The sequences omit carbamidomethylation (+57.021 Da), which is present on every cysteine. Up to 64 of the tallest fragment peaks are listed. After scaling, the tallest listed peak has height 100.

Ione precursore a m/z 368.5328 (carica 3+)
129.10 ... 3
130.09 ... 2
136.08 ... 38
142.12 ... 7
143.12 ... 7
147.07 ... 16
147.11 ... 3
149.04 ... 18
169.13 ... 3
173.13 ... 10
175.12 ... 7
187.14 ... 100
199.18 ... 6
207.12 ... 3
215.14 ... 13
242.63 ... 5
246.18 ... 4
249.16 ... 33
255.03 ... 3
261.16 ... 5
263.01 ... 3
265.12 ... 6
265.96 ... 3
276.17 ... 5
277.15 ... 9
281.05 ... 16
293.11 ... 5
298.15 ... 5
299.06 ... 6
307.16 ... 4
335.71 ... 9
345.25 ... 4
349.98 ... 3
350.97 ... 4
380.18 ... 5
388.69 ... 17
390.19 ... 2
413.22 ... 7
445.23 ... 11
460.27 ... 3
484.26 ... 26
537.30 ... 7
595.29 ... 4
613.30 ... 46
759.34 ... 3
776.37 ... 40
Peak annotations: 136.08 [imm(Y)] | 175.12 [y1] | 187.14 [a2] | 207.12 [y3++] | 215.14 [b2] | 242.63 [y4++] | 249.16 [IY-CO internal] | 265.12 [YE-CO internal] | 276.17 [y2] | 277.15 [IY internal] | 293.11 [YE internal] | 298.15 [y5-H2O++] | 307.16 [y5++] | 380.18 [y6-NH3++] | 388.69 [y6++] | 413.22 [y3] | 445.23 [y7++] | 484.26 [y4] | 595.29 [y5-H2O] | 613.30 [y5] | 759.34 [y6-NH3] | 776.37 [y6]
Suggested sequence: TIIYEAHTR (50%); or TILYEAHTR (50%)
Leucine and isoleucine cannot be told apart here.
Precursor neutral mass: 1102.577 Da

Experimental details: Experimental condition: material: biological traces on historical clothing; extract: SDS-PAGE single band, trypsin digest. The digestion used trypsin. The measurements were made on Orbitrap Astral.